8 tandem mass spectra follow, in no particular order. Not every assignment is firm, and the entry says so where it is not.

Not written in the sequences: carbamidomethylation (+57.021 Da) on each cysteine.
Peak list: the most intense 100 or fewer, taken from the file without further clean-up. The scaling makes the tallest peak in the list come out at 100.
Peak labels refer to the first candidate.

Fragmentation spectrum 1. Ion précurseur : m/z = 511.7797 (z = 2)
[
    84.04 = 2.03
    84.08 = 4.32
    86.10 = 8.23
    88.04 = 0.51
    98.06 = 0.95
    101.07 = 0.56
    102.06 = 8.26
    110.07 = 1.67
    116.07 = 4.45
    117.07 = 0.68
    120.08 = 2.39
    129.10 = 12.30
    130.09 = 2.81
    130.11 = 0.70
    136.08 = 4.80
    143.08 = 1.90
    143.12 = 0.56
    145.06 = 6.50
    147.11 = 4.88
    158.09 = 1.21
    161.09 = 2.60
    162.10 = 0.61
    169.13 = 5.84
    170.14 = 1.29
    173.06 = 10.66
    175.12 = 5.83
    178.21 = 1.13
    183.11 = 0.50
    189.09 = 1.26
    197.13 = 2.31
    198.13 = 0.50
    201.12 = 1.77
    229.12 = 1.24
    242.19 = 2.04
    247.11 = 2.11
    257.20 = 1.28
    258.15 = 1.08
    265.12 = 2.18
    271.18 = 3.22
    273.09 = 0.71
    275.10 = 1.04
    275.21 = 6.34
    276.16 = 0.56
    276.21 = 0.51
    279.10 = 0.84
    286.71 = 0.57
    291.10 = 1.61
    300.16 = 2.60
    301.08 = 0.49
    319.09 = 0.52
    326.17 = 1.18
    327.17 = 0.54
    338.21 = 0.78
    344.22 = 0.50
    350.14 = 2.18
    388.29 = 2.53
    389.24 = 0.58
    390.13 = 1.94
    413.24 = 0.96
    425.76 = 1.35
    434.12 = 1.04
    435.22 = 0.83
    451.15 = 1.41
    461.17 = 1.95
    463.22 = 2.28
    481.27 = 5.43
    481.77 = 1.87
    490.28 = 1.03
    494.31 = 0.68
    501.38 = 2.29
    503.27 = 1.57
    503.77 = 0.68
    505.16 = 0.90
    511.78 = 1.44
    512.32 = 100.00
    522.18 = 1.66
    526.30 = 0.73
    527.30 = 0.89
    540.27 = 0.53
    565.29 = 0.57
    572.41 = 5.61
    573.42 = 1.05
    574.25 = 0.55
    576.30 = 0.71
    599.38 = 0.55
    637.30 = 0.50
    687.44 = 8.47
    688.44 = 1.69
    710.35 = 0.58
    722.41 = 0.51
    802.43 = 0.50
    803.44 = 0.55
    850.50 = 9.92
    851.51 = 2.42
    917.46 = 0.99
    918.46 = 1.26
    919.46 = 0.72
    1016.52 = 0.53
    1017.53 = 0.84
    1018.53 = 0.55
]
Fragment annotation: imm(K-NH3) 84.08 | imm(L/I) 86.10 | imm(F) 120.08 | y1-H2O 129.10 | y1-NH3 130.09 | y1-H2O 13C 130.11 | a2 145.06 | y1 147.11 | b2 173.06 | y2-H2O 242.19 | int. FN(deam)S 350.14 | y3 388.29 | y7^2 425.76 | int. FN(deam)SL 463.22 | y4 501.38 | precursor-NH3^2 503.27 | precursor-NH3^2 13C 503.77 | b5-NH3 505.16 | precursor^2 511.78 | b5 522.18 | y7 850.50 | y7 13C 851.51
Proposed sequence: GN(deam)FN(deam)SLKLK
Confidence: strong

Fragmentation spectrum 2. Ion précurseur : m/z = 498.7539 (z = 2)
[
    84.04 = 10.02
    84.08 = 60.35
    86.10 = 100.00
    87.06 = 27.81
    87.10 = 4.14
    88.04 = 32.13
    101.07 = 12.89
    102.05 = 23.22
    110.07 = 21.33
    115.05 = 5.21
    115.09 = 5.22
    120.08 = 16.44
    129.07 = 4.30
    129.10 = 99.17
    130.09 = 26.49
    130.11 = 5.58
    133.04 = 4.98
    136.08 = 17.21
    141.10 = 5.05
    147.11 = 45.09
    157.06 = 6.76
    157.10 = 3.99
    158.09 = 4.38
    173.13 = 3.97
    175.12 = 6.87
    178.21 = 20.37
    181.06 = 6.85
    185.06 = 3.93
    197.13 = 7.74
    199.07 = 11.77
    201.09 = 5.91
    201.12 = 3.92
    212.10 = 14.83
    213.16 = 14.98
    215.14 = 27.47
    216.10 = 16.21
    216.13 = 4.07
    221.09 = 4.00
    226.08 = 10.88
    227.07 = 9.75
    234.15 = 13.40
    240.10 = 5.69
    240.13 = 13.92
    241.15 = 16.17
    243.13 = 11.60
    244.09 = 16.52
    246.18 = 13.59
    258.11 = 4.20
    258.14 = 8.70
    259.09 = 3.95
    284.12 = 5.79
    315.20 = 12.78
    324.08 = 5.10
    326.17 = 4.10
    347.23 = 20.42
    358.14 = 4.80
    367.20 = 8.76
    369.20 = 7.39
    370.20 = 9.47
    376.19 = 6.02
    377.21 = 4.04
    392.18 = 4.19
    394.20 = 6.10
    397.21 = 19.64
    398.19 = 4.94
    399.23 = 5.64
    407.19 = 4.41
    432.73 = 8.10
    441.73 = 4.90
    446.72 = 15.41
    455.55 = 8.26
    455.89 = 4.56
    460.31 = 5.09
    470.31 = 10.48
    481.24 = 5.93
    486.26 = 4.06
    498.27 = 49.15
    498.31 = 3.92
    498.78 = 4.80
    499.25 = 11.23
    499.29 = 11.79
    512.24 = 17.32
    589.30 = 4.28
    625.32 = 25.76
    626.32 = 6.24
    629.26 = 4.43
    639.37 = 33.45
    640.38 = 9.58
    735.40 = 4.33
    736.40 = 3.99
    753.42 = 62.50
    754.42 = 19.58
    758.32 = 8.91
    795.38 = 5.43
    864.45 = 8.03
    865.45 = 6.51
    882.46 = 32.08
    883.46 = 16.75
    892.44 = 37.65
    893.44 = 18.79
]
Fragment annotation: a1 84.04 | imm(K-NH3) 84.08 | imm(L/I) 86.10 | imm(L/I) 13C 87.10 | imm(E) 102.05 | y1-H2O 129.10 | y1-NH3 130.09 | y1-H2O 13C 130.11 | imm(Y) 136.08 | y1 147.11 | y2-H2O 216.13 | y2 234.15 | y6^2 377.21 | int. IN(deam)Y 392.18 | y3 397.21 | y7-H2O^2 432.73 | y7^2 441.73 | int. EKIN(deam) 486.26 | y4 512.24 | y5 625.32 | y5 13C 626.32 | y6-H2O 735.40 | y6-H2O 13C 736.40 | y6 753.42 | y6 13C 754.42 | y7-H2O 864.45 | y7-H2O 13C 865.45 | y7 882.46 | y7 13C 883.46
Proposed sequence: (pyro)-EEKIN(deam)YSK at M+3
Confidence: very strong

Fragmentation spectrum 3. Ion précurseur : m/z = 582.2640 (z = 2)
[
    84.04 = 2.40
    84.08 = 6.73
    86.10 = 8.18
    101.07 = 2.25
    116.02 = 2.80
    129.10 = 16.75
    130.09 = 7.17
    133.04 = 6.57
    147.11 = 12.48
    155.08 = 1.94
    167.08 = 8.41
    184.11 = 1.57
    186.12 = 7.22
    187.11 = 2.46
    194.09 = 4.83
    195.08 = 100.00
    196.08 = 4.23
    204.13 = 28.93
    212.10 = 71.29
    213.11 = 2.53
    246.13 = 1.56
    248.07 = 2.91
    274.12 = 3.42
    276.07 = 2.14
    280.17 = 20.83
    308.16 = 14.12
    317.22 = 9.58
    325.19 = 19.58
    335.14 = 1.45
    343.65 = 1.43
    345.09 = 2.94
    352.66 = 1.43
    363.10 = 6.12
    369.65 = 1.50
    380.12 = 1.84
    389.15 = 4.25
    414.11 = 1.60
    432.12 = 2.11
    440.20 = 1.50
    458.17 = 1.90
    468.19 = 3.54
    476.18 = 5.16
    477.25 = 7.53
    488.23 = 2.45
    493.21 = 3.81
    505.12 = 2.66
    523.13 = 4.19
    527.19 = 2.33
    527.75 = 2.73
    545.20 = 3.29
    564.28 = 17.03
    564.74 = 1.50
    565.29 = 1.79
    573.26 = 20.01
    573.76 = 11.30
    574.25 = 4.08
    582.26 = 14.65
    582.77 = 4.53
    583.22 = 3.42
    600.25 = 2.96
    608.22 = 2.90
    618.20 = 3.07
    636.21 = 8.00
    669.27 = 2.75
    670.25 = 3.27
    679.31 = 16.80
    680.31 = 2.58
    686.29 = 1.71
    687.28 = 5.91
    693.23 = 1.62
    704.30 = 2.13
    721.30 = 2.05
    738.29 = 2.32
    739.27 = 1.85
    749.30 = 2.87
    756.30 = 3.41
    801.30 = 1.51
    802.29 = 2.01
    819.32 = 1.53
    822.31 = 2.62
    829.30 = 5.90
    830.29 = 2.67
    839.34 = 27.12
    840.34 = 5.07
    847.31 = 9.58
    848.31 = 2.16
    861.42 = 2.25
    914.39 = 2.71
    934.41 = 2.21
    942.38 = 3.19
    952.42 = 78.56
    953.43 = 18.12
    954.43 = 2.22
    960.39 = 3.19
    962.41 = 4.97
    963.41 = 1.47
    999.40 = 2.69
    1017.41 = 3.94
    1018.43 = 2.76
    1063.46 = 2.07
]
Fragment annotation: nothing assigned
Proposed sequence: no reliable match

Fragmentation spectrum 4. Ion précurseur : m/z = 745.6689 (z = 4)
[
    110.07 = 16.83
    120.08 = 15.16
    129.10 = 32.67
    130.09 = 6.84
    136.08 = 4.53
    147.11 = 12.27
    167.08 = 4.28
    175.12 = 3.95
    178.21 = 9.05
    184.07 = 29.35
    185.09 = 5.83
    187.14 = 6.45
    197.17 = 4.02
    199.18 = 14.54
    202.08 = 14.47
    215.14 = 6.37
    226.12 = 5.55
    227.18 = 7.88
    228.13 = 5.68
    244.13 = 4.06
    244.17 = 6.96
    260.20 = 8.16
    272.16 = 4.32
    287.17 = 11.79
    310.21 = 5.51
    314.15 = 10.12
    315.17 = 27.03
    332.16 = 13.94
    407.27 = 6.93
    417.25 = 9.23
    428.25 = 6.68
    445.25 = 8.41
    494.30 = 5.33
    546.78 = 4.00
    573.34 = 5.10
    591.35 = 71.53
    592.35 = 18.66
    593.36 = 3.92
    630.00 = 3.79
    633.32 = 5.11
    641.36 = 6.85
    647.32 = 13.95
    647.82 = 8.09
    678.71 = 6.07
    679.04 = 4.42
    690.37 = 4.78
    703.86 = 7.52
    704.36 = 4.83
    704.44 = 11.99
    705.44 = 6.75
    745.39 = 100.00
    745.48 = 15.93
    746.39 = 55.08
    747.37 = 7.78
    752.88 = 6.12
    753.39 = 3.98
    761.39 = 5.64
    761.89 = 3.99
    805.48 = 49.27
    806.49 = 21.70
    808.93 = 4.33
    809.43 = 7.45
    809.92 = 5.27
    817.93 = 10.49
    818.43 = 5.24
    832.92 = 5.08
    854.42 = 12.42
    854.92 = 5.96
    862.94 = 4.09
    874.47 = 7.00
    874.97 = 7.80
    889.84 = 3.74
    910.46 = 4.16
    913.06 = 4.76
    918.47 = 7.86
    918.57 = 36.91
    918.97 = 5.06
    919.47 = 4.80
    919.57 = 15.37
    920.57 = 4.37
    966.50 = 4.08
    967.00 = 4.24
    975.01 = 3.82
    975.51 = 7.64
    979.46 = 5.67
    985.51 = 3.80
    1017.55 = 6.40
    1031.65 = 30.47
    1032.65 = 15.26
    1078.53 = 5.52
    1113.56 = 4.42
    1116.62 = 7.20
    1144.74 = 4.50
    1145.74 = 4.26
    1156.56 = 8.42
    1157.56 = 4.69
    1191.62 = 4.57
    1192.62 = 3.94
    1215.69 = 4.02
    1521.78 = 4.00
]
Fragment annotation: imm(H) 110.07 | imm(F) 120.08 | y1-H2O 129.10 | y1-NH3 130.09 | y1 147.11 | int. PS-H2O 167.08 | int. PS 185.09 | int. IT-CO 187.14 | int. IL-CO 199.18 | int. IT 215.14 | int. IL 227.18 | int. DK 244.13 | y2 260.20 | y5-H2O^2 287.17 | int. PSF-H2O 314.15 | int. PSF 332.16 | y3 407.27 | int. LPSF 445.25 | y4 494.30 | y5-H2O 573.34 | y5 591.35 | y5 13C 592.35 | y5 13C2 593.36 | b11^2 647.32 | b11^2 13C 647.82 | b12^2 703.86 | b12^2 13C 704.36 | y6 704.44 | y6 13C 705.44 | b13^2 753.39 | y7 805.48 | y7 13C 806.49 | b15^2 854.42 | b15^2 13C 854.92 | b16^2 918.47 | y8 918.57 | b16^2 13C 918.97 | b16^2 13C2 919.47 | y8 13C 919.57 | y8 13C2 920.57 | b17-NH3^2 966.50 | b17-NH3^2 13C 967.00 | b17^2 975.01 | b17^2 13C 975.51 | y9 1031.65 | y9 13C 1032.65 | y10 1144.74 | y10 13C 1145.74 | b10 1156.56 | b10 13C 1157.56
Proposed sequence: (ac)-SAILN(deam)NKNEEHLVSDKILITLPSFIK
Confidence: very weak
Could also be: (ac)-SAILNN(deam)KNEEHLVSDKILITLPSFIK - very weak; (ac)-SAILNNKN(deam)EEHLVSDKILITLPSFIK - very weak

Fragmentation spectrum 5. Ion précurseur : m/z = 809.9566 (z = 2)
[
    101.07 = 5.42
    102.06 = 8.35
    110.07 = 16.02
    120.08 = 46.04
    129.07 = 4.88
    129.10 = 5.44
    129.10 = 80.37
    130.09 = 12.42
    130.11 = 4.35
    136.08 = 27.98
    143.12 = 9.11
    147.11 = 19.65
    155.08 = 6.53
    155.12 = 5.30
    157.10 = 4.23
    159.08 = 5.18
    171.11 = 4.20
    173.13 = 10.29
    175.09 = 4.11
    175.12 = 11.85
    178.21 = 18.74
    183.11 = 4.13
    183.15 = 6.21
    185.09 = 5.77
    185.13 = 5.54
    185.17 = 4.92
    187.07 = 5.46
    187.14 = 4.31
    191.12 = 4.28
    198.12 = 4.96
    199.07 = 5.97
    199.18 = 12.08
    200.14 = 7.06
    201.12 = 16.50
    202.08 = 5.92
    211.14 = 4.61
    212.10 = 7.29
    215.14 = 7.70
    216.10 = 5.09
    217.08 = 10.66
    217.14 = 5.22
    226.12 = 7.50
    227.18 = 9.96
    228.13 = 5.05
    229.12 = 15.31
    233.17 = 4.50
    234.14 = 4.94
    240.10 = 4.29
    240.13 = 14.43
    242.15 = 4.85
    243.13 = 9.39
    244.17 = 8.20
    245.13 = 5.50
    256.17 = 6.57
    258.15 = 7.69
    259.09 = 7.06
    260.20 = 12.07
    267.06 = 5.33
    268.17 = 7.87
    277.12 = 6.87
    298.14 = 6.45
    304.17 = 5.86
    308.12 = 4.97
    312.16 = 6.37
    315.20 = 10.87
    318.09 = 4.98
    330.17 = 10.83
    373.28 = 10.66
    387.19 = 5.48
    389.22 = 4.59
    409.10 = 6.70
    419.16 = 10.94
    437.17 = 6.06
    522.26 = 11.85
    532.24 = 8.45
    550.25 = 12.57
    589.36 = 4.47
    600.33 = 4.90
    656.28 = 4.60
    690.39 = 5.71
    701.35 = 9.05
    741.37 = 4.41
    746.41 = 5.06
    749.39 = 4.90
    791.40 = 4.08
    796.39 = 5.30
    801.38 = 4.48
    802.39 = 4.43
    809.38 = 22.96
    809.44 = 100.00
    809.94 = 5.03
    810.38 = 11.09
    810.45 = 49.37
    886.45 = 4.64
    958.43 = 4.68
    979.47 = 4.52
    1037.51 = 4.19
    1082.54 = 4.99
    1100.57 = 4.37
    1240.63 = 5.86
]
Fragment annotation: nothing assigned
Proposed sequence: no peptide assigned

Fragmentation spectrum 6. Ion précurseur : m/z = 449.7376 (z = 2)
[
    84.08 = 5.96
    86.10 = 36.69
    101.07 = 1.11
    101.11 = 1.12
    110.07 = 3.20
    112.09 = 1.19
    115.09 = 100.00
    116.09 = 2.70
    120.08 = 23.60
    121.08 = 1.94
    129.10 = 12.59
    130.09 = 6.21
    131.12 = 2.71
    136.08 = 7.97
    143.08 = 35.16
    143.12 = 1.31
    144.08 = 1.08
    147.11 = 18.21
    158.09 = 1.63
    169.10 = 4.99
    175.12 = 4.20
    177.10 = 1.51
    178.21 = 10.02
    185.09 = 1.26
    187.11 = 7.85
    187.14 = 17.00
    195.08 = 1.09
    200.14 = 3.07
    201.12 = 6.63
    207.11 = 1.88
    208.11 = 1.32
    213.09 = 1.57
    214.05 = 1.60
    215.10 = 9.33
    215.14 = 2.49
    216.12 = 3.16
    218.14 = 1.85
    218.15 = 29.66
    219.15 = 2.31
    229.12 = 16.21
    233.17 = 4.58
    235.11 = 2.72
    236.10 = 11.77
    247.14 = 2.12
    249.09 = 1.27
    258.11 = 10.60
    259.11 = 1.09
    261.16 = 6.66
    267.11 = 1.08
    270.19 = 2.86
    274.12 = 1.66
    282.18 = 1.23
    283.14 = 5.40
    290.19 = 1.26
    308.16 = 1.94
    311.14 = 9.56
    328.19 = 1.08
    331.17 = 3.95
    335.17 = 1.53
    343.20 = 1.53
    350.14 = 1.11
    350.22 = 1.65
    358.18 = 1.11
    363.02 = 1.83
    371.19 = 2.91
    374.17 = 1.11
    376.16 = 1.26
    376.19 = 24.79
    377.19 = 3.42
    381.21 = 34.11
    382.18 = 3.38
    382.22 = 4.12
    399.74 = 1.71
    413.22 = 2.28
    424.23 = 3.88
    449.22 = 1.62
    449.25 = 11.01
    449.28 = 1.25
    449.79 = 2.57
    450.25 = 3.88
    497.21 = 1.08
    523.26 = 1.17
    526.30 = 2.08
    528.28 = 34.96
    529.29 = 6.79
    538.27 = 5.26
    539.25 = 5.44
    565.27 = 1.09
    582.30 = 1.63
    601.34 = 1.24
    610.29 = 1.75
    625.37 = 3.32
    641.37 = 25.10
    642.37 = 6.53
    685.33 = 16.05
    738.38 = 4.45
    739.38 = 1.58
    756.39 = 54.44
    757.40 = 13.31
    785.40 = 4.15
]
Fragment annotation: imm(K-NH3) 84.08 | imm(L/I) 86.10 | imm(K) 101.11 | imm(F) 120.08 | imm(F) 13C 121.08 | y1-H2O 129.10 | y1-NH3 130.09 | imm(Y) 136.08 | y1 147.11 | y2-H2O 200.14 | y2-NH3 201.12 | int. YA-CO 207.11 | y2 218.15 | y2 13C 219.15 | a2 229.12 | int. LF-CO 233.17 | int. YA 235.11 | int. LF 261.16 | int. FY-CO 283.14 | int. FY 311.14 | int. DLF 376.19 | int. DLF 13C 377.19 | y3 381.21 | int. FYA 382.18 | y3 13C 382.22 | int. LFY 424.23 | y4 528.28 | y4 13C 529.29 | int. DLFY 539.25 | y5 641.37 | y5 13C 642.37 | y6-H2O 738.38 | y6-H2O 13C 739.38 | y6 756.39 | y6 13C 757.40
Proposed sequence: (ac)-VDLFYAK at M+1
Confidence: strong

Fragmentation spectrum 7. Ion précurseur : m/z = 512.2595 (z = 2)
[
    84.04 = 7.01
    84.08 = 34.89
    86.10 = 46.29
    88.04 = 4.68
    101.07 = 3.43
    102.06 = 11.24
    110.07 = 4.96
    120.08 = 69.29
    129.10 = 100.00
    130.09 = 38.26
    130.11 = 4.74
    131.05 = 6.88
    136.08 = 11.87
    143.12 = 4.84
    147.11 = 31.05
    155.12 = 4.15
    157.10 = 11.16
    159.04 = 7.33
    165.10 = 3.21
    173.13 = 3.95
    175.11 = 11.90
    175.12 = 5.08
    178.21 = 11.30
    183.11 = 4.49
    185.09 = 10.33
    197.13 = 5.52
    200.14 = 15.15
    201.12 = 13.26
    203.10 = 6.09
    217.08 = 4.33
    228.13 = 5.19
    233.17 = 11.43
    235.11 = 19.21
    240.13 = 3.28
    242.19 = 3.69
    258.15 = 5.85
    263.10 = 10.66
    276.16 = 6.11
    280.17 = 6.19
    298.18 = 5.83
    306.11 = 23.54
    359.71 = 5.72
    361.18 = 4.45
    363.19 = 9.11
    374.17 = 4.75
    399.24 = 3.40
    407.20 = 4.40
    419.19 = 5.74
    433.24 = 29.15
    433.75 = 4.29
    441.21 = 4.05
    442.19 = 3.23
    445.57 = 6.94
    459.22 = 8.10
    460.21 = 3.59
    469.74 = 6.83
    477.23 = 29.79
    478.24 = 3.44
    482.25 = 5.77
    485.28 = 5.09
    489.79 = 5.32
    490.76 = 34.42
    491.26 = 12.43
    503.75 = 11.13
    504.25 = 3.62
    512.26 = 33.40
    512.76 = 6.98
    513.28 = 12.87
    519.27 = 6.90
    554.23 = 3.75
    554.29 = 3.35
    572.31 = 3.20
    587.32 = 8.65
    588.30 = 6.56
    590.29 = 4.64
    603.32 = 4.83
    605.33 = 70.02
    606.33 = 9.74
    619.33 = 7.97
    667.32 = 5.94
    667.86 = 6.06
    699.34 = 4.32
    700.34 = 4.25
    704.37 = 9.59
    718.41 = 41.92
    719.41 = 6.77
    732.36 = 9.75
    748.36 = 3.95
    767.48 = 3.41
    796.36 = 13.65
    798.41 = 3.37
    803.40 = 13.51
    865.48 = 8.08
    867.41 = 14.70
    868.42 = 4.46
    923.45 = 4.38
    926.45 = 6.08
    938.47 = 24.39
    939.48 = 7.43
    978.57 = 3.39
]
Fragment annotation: imm(E-H2O) 84.04 | imm(K-NH3) 84.08 | imm(L/I) 86.10 | imm(D) 88.04 | imm(E) 102.06 | imm(F) 120.08 | y1-H2O 129.10 | y1-NH3 130.09 | y1-H2O 13C 130.11 | y1 147.11 | y2-H2O 258.15 | y2 276.16 | y6^2 359.71 | y3 363.19 | y7^2 433.24 | y7^2 13C 433.75 | y4-H2O 459.22 | y4-NH3 460.21 | y4 477.23 | y4 13C 478.24 | y5-H2O 587.32 | y5-NH3 588.30 | y5 605.33 | y5 13C 606.33 | y6 718.41 | y6 13C 719.41 | y7 865.48
Proposed sequence: (ac)-DFIKNSEK at M+1
Confidence: strong

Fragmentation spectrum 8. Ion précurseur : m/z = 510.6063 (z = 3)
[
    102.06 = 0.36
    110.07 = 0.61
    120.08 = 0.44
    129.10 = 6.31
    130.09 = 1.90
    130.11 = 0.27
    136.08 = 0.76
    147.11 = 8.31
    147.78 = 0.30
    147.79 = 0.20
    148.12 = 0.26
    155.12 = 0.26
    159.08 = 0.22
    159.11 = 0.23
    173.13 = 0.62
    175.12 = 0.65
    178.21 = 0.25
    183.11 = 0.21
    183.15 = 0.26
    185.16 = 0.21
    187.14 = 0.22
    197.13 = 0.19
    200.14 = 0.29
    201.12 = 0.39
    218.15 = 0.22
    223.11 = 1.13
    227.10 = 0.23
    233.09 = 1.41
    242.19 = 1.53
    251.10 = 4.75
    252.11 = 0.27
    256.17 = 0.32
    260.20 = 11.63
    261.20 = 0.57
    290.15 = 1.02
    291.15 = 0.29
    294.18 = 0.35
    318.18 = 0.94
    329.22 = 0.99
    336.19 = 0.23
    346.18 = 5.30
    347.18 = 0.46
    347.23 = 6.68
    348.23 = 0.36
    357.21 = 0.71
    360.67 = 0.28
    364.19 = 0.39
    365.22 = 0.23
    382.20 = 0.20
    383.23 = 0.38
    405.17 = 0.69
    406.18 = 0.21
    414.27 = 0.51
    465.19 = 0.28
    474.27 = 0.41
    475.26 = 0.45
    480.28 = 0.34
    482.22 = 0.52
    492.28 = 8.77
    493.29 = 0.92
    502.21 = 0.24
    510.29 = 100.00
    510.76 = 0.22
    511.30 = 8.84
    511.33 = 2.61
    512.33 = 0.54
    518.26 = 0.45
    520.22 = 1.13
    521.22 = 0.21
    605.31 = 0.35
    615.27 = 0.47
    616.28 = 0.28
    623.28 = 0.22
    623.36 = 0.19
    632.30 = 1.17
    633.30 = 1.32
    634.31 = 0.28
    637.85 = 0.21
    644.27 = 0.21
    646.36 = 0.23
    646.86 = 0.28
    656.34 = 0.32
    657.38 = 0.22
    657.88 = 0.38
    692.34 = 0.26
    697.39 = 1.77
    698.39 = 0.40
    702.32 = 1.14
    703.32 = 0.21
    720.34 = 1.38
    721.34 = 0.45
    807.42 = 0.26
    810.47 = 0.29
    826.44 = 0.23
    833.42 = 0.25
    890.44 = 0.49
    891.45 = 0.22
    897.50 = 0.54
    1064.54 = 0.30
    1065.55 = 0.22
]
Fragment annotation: imm(E) 102.06 | y1-H2O 129.10 | y1-NH3 130.09 | y1-H2O 13C 130.11 | y1 147.11 | y1 13C 148.12 | y3^2 159.11 | y2-H2O 200.14 | y2-NH3 201.12 | y2 218.15 | y5^2 256.17 | int. PPV 294.18 | b6^2 360.67 | int. PPVA 365.22 | y4 414.27 | b4-H2O 502.21 | b4 520.22 | b4 13C 521.22 | a5 605.31 | b5 633.30 | b5 13C 634.31 | b6-CH4SO 656.34 | a6 692.34 | y7 697.39 | y7 13C 698.39 | b6-H2O 702.32 | b6-H2O 13C 703.32 | b6 720.34 | b6 13C 721.34 | y8 810.47 | b8-CH4SO 826.44 | b7 833.42 | b8 890.44 | b8 13C 891.45 | y9 897.50
Proposed sequence: REM(ox)SLSLGEPPVAK
Confidence: very strong

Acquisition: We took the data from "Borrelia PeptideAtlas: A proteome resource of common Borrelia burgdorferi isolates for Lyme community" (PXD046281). organism=Borreliella burgdorferi. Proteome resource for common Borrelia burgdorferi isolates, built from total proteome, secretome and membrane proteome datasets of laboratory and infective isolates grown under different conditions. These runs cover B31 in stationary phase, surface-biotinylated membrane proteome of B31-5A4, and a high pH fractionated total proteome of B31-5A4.